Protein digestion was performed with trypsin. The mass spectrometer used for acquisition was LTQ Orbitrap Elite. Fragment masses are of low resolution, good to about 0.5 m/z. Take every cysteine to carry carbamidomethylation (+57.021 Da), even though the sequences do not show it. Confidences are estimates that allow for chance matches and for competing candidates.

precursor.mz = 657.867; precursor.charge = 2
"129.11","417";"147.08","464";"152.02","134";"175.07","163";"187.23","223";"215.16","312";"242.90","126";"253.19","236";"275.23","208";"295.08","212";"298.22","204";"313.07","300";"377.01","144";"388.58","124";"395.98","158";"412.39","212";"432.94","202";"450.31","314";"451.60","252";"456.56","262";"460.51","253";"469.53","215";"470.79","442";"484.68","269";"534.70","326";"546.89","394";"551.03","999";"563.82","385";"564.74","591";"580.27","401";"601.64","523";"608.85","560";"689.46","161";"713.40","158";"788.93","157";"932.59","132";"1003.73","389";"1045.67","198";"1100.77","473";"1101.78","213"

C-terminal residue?
K = lysine.

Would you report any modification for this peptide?
No modification to report.

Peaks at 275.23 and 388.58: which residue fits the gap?
The spacing of 113.35 matches leucine or isoleucine (L/I), whose residue mass is 113.08.

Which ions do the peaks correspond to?
129.11 = y1-H2O+, 147.08 = y1+, 187.23 = a2+, 215.16 = b2+, 275.23 = y2+, 388.58 = y3+, 551.03 = y10++, 601.64 = y11++, 689.46 = y6+, 1003.73 = y9+, 1100.77 = y10+, 1101.78 = y10+ iso1

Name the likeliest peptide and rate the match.
LTPSQVEGDIKK
Estimated probability: 99%

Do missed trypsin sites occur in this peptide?
1, on the C-terminal side of K11.